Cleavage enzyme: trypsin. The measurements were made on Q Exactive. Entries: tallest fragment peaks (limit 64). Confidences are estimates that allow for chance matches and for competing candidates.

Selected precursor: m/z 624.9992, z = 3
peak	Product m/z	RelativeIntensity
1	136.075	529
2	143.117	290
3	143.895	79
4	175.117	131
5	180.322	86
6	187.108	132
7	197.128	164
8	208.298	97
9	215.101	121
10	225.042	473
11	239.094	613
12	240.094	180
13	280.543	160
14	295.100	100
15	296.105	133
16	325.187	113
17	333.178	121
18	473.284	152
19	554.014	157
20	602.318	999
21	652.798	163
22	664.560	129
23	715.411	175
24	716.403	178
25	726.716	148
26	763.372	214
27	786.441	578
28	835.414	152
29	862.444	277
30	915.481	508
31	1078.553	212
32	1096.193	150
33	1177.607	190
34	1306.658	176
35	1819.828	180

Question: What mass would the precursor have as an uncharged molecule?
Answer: It is 1871.976 Da, since (m/z − 1.00728) × 3 gives that value.

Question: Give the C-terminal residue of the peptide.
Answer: Arginine, i.e. R.

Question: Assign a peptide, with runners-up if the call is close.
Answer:
- GISNPVQVYEAIENLAR, probability 0.99

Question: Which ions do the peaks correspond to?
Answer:
Imm-Y	136.075
a2	143.117
y1	175.117
internal PV	197.128
internal PVQ	325.187
y4	473.284
y5	602.318
y6	715.411
y7	786.441
y8	915.481
y9	1078.553
y10	1177.607

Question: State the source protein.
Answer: Alkylglycerone-phosphate synthase (MEDL_44639, A0A8S3TNK3), residues 547 to 563.

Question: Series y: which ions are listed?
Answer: y1, y4, y5, y6, y7, y8, y9 and y10.

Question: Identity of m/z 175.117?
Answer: The identity of the m/z 175.117 peak is y1: the last residue (R), charge 1+.

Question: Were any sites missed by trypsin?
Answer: It has none.